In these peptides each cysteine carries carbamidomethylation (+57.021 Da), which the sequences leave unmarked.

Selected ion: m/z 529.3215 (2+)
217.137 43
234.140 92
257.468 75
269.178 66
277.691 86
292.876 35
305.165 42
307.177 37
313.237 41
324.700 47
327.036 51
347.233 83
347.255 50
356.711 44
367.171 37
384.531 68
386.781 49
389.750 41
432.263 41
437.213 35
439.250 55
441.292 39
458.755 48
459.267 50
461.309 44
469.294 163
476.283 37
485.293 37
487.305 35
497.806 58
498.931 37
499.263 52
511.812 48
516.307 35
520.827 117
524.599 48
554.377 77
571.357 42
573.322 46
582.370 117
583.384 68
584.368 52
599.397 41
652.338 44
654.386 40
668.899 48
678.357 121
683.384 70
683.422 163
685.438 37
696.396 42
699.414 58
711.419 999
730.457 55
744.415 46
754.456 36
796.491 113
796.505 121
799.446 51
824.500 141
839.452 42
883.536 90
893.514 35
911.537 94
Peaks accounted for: 234.140 = y2, 347.233 = y3, 476.283 = y4, 469.294 = b4, 582.370 = b5, 711.419 = b6, 824.500 = b7, 911.537 = b8, 571.357 = y5-18, 699.414 = y6-18, 485.293 = y8-17^2+, 893.514 = b8-18, 313.237 = a3, 441.292 = a4, 554.377 = a5, 683.422 = a6, 796.505 = a7, 883.536 = a8
Rank 1: ARLQLELSK (confidence 95%)
Elemental formula: C46H84N14O14; Intensity explained: 50%; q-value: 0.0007; Observed mass: 1056.628 Da

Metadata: The sample originates from Ovis aries. The sample was digested using trypsin. MS instrument: timsTOF Pro.